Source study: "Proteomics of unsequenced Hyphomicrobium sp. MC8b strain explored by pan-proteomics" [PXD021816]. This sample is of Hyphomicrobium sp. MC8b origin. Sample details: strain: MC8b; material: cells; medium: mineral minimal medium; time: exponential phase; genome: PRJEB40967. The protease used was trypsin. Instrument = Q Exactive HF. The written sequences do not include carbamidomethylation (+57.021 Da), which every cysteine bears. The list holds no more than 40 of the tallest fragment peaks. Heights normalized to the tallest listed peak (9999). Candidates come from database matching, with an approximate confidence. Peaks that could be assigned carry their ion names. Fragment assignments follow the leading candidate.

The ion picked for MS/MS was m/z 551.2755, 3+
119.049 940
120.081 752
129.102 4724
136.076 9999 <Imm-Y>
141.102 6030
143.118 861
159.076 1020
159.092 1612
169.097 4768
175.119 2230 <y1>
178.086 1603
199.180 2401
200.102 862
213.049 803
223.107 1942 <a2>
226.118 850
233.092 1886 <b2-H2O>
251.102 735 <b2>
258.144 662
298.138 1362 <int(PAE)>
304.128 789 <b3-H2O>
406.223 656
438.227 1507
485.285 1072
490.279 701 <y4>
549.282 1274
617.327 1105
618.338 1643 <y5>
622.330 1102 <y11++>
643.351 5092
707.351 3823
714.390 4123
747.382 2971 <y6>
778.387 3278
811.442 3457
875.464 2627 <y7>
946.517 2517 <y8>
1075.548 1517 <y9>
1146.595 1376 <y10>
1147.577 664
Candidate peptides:
1. YSASPAEAKEQLMAR, confident
Mods: none | Elemental formula: C70H114N20O24S | Calculated mass: 1650.8036 Da | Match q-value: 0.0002